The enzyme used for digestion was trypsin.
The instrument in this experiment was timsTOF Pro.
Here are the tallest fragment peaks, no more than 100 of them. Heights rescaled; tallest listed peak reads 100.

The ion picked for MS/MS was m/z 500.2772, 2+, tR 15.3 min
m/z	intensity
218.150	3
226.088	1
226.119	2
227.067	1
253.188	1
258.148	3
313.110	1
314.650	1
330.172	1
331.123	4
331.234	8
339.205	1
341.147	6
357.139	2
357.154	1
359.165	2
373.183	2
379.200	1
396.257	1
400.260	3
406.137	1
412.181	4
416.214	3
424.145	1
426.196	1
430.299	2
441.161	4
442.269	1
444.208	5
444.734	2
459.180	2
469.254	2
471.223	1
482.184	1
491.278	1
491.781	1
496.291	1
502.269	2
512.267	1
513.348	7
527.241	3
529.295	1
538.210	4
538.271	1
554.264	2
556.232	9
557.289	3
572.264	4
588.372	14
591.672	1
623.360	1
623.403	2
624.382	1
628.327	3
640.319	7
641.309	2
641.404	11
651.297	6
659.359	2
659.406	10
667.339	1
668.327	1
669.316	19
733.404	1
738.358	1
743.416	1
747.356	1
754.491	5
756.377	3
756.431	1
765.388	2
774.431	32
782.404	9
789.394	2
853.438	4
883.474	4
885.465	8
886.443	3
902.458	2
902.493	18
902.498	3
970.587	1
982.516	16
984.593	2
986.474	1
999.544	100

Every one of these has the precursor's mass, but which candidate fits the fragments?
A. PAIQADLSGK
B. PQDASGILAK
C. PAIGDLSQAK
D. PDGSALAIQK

Answer: B
Matched b and y ion counts: 2 for A, 13 for B, 5 for C and 3 for D.

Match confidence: almost certain
Peak assignments:
218.150 y(2)
331.234 y(3)
588.372 y(6)
659.406 y(7)
774.431 y(8)
902.493 y(9)
226.119 b(2)
341.147 b(3)
412.181 b(4)
556.232 b(6)
669.316 b(7)
782.404 b(8)
853.438 b(9)
641.404 y(7)-H2O
756.431 y(8)-H2O
885.465 y(9)-NH3
482.184 b(5)-NH3
651.297 b(7)-H2O
765.388 b(8)-NH3
491.278 prec-H2O++
999.544 prec
331.123 internal DASG
491.781 prec-H2O++ 13C